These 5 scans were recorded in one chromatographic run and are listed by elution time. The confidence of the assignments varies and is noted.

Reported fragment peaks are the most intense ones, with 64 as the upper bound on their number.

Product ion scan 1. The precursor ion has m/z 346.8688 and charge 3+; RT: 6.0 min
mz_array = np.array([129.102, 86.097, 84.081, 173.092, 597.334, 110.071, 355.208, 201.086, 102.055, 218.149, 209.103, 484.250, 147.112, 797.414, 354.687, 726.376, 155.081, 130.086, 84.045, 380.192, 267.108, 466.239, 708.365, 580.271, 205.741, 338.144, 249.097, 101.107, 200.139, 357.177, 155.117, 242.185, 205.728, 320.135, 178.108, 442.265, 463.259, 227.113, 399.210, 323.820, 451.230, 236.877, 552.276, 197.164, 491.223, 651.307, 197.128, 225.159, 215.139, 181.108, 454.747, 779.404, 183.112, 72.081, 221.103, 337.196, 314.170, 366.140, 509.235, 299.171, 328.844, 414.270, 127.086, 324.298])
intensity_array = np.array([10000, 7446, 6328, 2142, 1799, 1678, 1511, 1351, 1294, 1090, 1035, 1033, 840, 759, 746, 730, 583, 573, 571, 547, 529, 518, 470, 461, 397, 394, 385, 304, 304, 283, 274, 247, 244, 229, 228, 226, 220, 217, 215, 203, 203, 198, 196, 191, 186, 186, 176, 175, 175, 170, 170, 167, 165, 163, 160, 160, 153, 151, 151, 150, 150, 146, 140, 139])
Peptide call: LKAEIEHAK
Probability correct: 99%
Mods: none
Chemical formula: C46H79N13O14
Precursor error: -2.3 ppm
What each peak is:
immonium E-H2O 84.045
immonium K-NH3 84.081
immonium L/I 86.097
immonium K 101.107
immonium E 102.055
immonium H 110.071
y1-H2O 129.102
y1-NH3 130.086
y1 147.112
int AE-CO 173.092
y3 2+ 178.108
int HA-CO 181.108
y2-H2O 200.139
int AE 201.086
int HA 209.103
y2 218.149
b2-NH3 225.159
b2 242.185
int EH-H2O 249.097
int EH 267.108
y5 2+ 299.171
int AEI 314.170
int EHA-H2O 320.135
y3-H2O 337.196
int EHA 338.144
y6-H2O 2+ 354.687
y3 355.208
int IEH 380.192
y7 2+ 399.210
a4 414.270
b4 442.265
int IEHA 451.230
y8-NH3 2+ 454.747
y8 2+ 463.259
y4-H2O 466.239
y4 484.250
int EIEH 509.235
y5 597.334
y6-H2O 708.365
y6 726.376
y7-H2O 779.404
y7 797.414

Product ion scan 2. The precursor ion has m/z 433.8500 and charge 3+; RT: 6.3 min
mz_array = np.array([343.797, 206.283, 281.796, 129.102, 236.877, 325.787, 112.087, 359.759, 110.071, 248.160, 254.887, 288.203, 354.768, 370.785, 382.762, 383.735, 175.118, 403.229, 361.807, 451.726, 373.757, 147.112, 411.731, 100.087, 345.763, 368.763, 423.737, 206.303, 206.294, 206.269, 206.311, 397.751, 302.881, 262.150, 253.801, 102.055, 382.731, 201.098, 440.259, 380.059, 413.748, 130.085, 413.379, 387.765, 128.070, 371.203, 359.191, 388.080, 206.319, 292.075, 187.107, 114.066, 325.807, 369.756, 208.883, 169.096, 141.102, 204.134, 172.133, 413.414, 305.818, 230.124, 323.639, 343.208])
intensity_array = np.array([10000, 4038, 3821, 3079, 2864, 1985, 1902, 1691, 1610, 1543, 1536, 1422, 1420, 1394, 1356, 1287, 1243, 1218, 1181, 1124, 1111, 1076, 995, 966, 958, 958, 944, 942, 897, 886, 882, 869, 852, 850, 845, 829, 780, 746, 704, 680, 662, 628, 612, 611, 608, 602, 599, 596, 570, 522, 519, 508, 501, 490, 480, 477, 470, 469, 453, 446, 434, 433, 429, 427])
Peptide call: unassigned

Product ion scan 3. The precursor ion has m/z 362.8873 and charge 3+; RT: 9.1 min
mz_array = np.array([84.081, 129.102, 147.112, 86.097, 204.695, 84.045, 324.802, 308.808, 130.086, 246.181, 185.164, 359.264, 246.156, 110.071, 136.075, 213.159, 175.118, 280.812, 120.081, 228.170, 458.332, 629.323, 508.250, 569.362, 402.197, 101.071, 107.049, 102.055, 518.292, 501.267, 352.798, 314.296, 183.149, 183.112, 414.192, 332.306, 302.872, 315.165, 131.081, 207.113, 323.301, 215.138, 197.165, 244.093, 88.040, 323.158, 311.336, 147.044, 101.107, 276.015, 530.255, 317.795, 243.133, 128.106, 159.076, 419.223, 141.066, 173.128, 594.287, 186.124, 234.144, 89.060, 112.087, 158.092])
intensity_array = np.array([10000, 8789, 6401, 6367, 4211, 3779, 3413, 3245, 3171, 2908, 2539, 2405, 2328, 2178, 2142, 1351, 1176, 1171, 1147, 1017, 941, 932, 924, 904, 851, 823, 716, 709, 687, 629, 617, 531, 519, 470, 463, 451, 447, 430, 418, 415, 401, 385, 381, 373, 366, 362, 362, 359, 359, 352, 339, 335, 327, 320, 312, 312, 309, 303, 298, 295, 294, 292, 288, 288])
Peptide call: VKGTDQVLVK
Probability correct: 99%
Mods: none
Chemical formula: C48H87N13O15
Precursor error: -4.0 ppm
What each peak is:
immonium Q-NH3 84.045
immonium K-NH3 84.081
immonium L/I 86.097
immonium D 88.040
immonium Q 101.071
immonium K 101.107
y1-H2O 129.102
y1-NH3 130.086
y1 147.112
b2 228.170
y2 246.181
b6 2+ 315.165
y3 359.264
int KGTD 402.197
y4 458.332
b5 501.267
y5-NH3 569.362
b6 629.323

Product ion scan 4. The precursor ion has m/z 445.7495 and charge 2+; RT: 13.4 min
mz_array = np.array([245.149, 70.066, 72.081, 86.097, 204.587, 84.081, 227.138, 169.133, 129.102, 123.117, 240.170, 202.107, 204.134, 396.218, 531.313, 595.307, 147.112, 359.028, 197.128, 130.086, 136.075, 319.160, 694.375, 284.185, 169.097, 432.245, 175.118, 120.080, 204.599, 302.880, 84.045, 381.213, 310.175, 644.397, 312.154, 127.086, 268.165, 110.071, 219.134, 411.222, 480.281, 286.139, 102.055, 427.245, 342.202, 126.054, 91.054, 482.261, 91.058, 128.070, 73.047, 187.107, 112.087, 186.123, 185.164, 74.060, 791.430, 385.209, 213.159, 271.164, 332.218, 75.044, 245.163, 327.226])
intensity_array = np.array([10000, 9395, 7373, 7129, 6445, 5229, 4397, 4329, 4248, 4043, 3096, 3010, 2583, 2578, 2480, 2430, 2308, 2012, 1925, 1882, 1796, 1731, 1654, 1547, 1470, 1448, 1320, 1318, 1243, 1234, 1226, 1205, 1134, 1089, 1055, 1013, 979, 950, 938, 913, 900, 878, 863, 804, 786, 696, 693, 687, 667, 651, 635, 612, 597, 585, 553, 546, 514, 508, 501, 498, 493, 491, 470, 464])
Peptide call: VPVDVAYK
Probability correct: 90%
Mods: none
Chemical formula: C42H67N9O12
Precursor error: -7.3 ppm
What each peak is:
immonium P 70.066
immonium V 72.081
immonium K-NH3 84.081
y1-H2O 129.102
y1-NH3 130.086
immonium Y 136.075
y1 147.112
a2 169.133
b2 197.128
int DVA 286.139
y2 310.175
int PVD 312.154
y3 381.213
int VDVA 385.209
y7 2+ 396.218
b4 411.222
y4 480.281
int PVDVA 482.261
y5 595.307
y6 694.375
y7 791.430

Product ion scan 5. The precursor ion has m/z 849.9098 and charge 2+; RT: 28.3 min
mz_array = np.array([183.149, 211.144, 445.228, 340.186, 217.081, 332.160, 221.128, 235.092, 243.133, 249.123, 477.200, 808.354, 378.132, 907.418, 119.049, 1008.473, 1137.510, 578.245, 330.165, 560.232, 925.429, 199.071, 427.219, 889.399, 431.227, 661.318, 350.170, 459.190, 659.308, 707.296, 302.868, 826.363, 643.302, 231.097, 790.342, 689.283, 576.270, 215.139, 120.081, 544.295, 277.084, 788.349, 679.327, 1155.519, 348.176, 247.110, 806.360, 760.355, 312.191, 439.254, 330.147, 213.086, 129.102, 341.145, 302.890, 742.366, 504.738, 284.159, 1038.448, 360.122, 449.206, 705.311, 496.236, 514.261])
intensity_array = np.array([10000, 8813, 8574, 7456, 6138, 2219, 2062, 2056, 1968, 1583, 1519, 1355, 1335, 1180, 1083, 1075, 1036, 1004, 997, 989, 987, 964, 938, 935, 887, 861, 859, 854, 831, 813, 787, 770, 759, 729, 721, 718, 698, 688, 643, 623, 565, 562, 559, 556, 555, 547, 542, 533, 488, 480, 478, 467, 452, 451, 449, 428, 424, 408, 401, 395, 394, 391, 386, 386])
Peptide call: no reliable match

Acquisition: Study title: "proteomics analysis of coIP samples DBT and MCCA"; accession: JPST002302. Material from Mus musculus was analysed. Co-immunoprecipitation proteomics from mouse hearts to examine interaction partners of BCKDH complex component DBT and of MCCA in wild type versus mitolnc-deficient mice. Specific antibody pull-downs are compared with IgG control pull-downs, with three biological replicates per group, each analysed as several runs. Recorded for this sample: genotype: wild type; treatment: IgG control pull-down. Protein digestion was performed with trypsin. Fragmentation: HCD; instrument: Q Exactive.